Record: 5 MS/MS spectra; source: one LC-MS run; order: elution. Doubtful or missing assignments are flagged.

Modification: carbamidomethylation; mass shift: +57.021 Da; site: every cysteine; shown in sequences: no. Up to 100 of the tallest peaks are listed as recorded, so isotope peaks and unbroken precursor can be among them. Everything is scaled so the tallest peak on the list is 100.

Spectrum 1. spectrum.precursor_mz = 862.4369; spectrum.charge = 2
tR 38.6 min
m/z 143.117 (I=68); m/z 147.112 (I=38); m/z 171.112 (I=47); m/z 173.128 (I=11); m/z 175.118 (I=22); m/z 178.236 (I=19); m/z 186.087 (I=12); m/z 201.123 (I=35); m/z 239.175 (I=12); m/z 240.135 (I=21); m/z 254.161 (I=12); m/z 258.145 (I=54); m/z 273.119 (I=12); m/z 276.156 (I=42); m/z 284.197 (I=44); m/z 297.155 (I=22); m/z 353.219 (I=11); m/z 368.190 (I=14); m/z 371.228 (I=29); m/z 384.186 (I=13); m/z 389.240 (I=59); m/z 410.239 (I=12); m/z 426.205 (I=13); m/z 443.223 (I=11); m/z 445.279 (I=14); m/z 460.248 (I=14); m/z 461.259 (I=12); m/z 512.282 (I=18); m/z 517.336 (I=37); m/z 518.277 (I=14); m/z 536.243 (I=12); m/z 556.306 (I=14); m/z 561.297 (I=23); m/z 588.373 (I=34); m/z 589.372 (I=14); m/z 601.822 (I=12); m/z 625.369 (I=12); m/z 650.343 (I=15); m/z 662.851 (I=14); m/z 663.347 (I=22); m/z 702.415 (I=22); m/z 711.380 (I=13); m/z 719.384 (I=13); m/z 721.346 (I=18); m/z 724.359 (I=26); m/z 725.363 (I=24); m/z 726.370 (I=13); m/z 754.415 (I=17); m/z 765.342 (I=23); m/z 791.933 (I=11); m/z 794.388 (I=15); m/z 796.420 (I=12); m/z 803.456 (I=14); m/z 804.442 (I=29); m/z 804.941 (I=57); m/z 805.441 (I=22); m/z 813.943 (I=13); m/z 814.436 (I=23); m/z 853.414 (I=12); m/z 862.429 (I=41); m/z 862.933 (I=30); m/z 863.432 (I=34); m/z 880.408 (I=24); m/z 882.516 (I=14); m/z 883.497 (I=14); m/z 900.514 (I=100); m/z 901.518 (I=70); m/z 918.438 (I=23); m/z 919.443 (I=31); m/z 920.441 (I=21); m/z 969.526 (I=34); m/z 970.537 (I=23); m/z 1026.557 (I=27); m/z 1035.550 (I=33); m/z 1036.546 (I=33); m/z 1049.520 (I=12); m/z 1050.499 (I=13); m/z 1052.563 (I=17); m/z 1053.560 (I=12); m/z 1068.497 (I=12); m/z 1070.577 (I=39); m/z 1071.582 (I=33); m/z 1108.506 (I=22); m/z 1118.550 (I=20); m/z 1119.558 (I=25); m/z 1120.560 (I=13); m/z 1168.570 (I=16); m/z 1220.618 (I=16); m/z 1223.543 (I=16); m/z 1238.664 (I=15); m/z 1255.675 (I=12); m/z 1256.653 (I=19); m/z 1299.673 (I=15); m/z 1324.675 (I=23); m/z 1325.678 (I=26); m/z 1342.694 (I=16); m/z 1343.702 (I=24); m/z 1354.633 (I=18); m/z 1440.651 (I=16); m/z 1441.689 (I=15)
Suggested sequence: GLLSGQTS[Phospho]PTNAKLEK
Estimated confidence: firm, 98%
Runners-up: none
Formula: C70H123N20O28P
Precursor mass error: +2.3 ppm
Source protein: BLOC-1-related complex subunit 5 (Borcs5, Q9D920)
Order not shown by the fragments: G1-L2, G5-Q6, T7-S8
Fragment ions: 143.117 = a_2; 147.112 = y_1; 171.112 = b_2; 258.145 = y_2-H2O; 273.119 = SGQ internal; 276.156 = y_2; 284.197 = b_3; 353.219 = b_4-H2O; 371.228 = b_4; 384.186 = PTNA internal; 389.240 = y_3; 410.239 = b_5-H2O; 512.282 = PTNAK internal; 517.336 = y_4; 556.306 = b_6; 588.373 = y_5; 589.372 = y_5 M+1; 625.369 = PTNAKL internal; 702.415 = y_6; 803.456 = y_7; 882.516 = y_8-H2O; 883.497 = y_8-NH3; 900.514 = y_8; 901.518 = y_8 M+1; 969.526 = y_9-H3PO4; 970.537 = y_9-H3PO4 M+1; 1049.520 = y_9-H2O; 1050.499 = y_9-NH3; 1070.577 = y_10-H3PO4; 1071.582 = y_10-H3PO4 M+1; 1168.570 = y_10; 1255.675 = y_12-H3PO4; 1342.694 = y_13-H3PO4; 1343.702 = y_13-H3PO4 M+1; 1440.651 = y_13

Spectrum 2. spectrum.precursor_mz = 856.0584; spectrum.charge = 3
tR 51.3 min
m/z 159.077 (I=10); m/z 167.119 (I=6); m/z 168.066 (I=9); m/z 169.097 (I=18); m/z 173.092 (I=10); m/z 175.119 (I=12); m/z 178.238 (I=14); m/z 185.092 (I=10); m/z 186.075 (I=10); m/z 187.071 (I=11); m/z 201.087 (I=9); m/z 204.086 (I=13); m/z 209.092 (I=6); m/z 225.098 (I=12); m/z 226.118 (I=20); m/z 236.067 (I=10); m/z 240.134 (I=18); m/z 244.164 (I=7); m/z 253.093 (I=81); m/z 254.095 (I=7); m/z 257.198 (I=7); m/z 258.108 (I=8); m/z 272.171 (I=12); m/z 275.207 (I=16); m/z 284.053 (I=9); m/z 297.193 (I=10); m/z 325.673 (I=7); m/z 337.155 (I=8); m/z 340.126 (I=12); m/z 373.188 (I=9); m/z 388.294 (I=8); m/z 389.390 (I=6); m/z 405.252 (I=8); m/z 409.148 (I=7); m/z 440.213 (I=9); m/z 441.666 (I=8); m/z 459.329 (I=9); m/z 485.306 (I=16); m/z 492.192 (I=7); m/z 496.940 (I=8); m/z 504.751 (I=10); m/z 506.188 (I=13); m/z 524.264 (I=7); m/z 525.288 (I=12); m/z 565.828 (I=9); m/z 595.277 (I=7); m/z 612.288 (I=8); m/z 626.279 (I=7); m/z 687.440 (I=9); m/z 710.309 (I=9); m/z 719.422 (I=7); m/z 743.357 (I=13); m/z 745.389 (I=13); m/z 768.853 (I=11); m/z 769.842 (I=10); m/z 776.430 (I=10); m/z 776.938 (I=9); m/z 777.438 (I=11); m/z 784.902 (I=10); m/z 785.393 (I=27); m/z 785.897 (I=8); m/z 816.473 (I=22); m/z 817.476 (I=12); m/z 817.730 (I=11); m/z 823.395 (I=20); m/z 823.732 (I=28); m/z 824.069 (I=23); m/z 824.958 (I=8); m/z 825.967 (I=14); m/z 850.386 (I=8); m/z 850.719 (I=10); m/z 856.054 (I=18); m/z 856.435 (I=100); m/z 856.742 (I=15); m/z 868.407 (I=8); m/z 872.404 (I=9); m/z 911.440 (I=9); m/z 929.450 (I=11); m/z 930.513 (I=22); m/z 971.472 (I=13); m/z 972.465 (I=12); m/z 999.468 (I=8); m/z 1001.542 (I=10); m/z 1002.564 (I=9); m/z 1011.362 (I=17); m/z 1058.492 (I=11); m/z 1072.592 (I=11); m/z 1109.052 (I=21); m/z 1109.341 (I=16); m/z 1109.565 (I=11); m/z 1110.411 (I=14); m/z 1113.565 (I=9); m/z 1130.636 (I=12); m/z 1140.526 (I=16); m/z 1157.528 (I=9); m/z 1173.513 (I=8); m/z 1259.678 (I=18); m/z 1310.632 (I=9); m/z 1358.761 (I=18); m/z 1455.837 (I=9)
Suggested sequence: DHSS[Phospho]QSEEEVVEGEKEVEALKK
Estimated confidence: tentative, 60%
Runners-up: DHSSQS[Phospho]EEEVVEGEKEVEALKK (speculative, 30%); DHS[Phospho]SQSEEEVVEGEKEVEALKK (speculative, 5%)
Source protein: BCL2/adenovirus E1B 19 kDa protein-interacting protein 3-like (Bnip3l, Q9Z2F7)
Fragment ions under the best match: 225.098 = a_2; 253.093 = b_2; 254.095 = b_2 M+1; 257.198 = y_2-H2O; 275.207 = y_2; 340.126 = b_3; 388.294 = y_3; 409.148 = b_4-H3PO4; 441.666 = b_8-H3PO4++; 459.329 = y_4; 506.188 = b_9-H3PO4++; 565.828 = y_10++; 687.440 = y_6; 816.473 = y_7; 817.476 = y_7 M+1; 823.395 = precursor-H3PO4+++; 823.732 = precursor-H3PO4+++ M+1; 824.069 = precursor-H3PO4+++ M+2; 850.386 = precursor-NH3+++; 850.719 = precursor-NH3+++ M+1; 856.054 = precursor+++; 1011.362 = b_9-H3PO4; 1109.341 = b_9; 1110.411 = b_10-H3PO4; 1130.636 = y_10; 1157.528 = y_20++; 1259.678 = y_11; 1358.761 = y_12

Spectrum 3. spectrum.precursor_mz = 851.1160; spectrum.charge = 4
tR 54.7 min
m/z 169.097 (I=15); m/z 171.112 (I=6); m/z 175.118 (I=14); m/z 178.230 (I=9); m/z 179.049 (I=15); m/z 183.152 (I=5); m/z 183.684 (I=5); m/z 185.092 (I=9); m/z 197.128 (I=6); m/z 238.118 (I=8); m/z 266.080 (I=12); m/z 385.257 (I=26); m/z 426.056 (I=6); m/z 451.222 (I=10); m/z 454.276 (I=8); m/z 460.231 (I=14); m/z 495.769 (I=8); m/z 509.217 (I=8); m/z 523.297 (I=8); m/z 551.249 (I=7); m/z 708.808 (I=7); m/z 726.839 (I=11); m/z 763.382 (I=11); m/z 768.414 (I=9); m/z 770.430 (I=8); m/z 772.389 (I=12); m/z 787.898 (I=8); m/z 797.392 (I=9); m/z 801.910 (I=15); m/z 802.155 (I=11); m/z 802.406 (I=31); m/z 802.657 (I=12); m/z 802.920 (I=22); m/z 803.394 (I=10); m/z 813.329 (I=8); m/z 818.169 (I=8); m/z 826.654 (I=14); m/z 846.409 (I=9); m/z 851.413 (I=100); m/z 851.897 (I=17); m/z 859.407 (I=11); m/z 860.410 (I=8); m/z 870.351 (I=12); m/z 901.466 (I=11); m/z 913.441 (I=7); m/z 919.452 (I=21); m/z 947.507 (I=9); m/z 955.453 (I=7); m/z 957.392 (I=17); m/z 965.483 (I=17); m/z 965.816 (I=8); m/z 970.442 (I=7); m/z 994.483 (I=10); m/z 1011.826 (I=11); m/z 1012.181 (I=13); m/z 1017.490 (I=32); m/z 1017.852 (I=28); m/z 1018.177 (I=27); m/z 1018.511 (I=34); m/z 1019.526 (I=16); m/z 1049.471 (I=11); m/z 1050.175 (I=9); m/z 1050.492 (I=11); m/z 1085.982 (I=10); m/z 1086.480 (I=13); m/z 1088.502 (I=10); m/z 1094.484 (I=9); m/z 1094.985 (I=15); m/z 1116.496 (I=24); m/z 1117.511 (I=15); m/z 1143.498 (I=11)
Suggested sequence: SKKYS[Phospho]DVEVPASVTGHSFASDGDSGTCS[Phospho]PLR
Estimated confidence: tentative, 50%
Runners-up: S[Phospho]KKYSDVEVPASVTGHSFASDGDSGTCS[Phospho]PLR (speculative, 35%); something unlisted (speculative, 15%)
Source protein: Alpha-adducin (Add1, Q9QYC0)
Fragment ions under the best match: 175.118 = y_1; 385.257 = y_3; 454.276 = y_4-H3PO4; 460.231 = b_8-H3PO4++; 509.217 = b_8++; 726.839 = b_13-H2O++; 813.329 = y_6; 859.407 = y_8-H3PO4; 860.410 = y_8-H3PO4 M+1; 870.351 = y_7; 919.452 = b_8-H3PO4; 957.392 = y_8; 1088.502 = a_9; 1094.484 = y_22-H3PO4++; 1094.985 = y_22-H3PO4++ M+1; 1116.496 = b_9

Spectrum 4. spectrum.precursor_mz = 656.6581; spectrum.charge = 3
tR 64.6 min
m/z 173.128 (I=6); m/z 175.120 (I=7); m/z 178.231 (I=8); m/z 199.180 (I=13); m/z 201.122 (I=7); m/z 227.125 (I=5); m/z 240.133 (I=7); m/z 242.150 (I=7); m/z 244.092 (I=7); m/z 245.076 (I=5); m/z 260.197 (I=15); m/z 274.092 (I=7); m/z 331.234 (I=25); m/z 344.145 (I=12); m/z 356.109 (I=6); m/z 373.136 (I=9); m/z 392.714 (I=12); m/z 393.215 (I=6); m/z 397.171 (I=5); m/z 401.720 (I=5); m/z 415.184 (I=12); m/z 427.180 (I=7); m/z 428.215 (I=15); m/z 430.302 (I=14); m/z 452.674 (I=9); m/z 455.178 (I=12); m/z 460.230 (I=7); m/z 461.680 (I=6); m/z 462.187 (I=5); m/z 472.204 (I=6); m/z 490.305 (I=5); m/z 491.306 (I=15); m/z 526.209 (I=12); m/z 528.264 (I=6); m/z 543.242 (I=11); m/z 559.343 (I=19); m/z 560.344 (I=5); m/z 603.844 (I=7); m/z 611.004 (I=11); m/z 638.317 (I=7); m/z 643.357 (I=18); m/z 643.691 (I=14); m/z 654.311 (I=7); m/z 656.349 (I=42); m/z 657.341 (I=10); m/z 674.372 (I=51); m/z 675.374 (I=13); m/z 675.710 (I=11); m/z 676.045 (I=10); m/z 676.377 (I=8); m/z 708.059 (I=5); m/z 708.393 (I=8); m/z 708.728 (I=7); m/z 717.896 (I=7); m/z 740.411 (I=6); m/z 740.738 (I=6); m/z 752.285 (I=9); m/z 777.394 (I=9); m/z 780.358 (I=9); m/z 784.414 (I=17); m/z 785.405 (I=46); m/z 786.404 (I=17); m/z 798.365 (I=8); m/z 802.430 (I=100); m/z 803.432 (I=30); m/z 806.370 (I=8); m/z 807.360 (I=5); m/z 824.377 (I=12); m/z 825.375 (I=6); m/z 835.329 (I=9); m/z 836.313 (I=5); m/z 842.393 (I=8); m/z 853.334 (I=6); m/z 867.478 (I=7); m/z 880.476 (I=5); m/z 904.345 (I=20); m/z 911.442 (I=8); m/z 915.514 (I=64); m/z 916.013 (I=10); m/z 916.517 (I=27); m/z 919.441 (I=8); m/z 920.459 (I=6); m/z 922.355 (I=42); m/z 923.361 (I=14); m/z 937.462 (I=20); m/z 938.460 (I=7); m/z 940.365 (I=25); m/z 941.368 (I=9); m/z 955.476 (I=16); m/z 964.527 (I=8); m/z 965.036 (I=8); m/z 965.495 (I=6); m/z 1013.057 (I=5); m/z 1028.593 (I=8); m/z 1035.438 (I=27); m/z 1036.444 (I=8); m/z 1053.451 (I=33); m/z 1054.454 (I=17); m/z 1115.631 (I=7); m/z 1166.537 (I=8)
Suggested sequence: KETS[Phospho]PETSLIQDEVALK
Estimated confidence: firm, 98%
Runners-up: none
Formula: C81H139N20O34P
Precursor mass error: +1.2 ppm
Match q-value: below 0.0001
Source protein: Microtubule-associated protein 2 (Map2, P20357)
Order not shown by the fragments: K1-E6, L16-K17
Fragment ions: 173.128 = SL-CO internal; 201.122 = SL internal; 240.133 = b_2-H2O; 242.150 = IQ internal; 244.092 = QD internal; 245.076 = DE internal; 260.197 = y_2; 331.234 = y_3; 344.145 = DEV internal; 373.136 = QDE internal; 392.714 = y_7-H2O++; 393.215 = y_7-H2O++ M+1; 401.720 = y_7++; 415.184 = PETS internal; 428.215 = b_4-H3PO4; 430.302 = y_4; 461.680 = b_8-H2O++; 472.204 = QDEV internal; 528.264 = PETSL internal; 559.343 = y_5; 560.344 = y_5 M+1; 654.311 = b_6-H3PO4; 674.372 = y_6; 675.374 = y_6 M+1; 676.377 = y_6 M+2; 752.285 = b_6; 784.414 = y_7-H2O; 785.405 = y_7-NH3; 786.404 = y_7-NH3 M+1; 802.430 = y_7; 803.432 = y_7 M+1; 835.329 = b_7-H2O; 836.313 = b_7-NH3; 842.393 = b_8-H3PO4; 853.334 = b_7; 915.514 = y_8; 916.517 = y_8 M+1; 922.355 = b_8-H2O; 923.361 = b_8-H2O M+1; 940.365 = b_8; 941.368 = b_8 M+1; 955.476 = b_9-H3PO4; 1028.593 = y_9; 1035.438 = b_9-H2O; 1036.444 = b_9-H2O M+1; 1053.451 = b_9; 1054.454 = b_9 M+1; 1115.631 = y_10; 1166.537 = b_10

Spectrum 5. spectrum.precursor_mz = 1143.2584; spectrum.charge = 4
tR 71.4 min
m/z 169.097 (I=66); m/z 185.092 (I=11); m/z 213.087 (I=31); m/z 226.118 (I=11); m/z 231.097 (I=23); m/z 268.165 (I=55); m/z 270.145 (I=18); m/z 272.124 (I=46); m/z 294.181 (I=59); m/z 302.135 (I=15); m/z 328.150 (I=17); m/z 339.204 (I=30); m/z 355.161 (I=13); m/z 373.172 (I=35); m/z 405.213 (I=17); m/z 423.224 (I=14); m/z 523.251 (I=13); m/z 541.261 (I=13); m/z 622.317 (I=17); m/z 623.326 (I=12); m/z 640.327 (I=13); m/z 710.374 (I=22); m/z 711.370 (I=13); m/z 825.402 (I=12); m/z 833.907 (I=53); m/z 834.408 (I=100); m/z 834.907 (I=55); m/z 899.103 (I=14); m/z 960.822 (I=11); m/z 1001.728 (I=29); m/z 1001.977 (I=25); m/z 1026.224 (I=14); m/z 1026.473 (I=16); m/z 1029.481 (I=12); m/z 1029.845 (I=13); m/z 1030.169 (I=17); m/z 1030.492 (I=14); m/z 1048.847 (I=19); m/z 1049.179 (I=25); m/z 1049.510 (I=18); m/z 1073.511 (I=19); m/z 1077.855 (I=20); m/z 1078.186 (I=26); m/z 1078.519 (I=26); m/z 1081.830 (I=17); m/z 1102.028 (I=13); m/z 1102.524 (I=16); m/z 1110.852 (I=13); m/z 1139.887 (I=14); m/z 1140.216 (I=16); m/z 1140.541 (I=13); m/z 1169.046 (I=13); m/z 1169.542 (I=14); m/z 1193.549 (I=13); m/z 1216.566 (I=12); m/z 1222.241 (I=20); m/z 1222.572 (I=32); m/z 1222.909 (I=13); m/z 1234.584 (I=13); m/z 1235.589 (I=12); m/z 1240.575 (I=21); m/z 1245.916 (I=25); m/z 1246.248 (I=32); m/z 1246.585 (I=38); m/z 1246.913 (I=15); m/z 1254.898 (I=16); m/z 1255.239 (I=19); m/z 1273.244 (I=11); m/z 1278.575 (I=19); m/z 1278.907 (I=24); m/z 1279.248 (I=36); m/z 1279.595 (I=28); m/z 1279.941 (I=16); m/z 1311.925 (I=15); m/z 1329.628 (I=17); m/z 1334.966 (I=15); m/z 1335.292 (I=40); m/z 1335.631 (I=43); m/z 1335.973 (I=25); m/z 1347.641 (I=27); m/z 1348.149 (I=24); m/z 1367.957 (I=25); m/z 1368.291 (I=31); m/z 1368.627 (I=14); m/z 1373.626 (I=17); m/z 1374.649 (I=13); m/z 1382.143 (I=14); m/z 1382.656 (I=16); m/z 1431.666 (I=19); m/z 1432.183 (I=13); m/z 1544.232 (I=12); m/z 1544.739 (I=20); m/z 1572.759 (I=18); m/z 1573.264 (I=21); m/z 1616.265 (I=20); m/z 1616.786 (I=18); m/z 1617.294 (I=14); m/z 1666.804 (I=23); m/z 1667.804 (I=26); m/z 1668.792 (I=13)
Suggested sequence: AAETPAVASCWSGPQVS[Phospho]PEHKELSHS[Phospho]PPRENSFESSLEFK
Estimated confidence: tentative, 40%
Runners-up: AAETPAVASCWSGPQVS[Phospho]PEHKELS[Phospho]HSPPRENSFESSLEFK (speculative, 25%); AAETPAVASCWS[Phospho]GPQVSPEHKELSHS[Phospho]PPRENSFESSLEFK (speculative, 10%); AAETPAVAS[Phospho]CWSGPQVSPEHKELSHS[Phospho]PPRENSFESSLEFK (speculative, 5%); something unlisted (speculative, 20%)
Fragment ions under the best match: 268.165 = PAV internal; 270.145 = TPA internal; 272.124 = b_3; 294.181 = y_2; 302.135 = AET internal; 328.150 = ETP internal; 339.204 = PAVA internal; 355.161 = b_4-H2O; 373.172 = b_4; 405.213 = y_3-H2O; 423.224 = y_3; 523.251 = b_6-H2O; 541.261 = b_6; 622.317 = b_7-H2O; 623.326 = b_7-H2O M+1; 640.327 = b_7; 710.374 = y_6; 825.402 = y_14-NH3++; 833.907 = y_14++; 834.408 = y_14++ M+1; 834.907 = y_14++ M+2; 1073.511 = y_9; 1666.804 = y_14; 1667.804 = y_14 M+1

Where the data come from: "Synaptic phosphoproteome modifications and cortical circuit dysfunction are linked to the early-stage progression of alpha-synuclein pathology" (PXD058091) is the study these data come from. organism=Mus musculus. Recorded for this sample: strain: C57; material: sensorimotor cortex homogenate; treatment: alpha-synuclein preformed fibrils; time: 3 months post-injection; extract: phosphopeptide enrichment (PolyMAC). Enzyme used for proteolysis: trypsin. Acquisition: HCD on Orbitrap Fusion Lumos.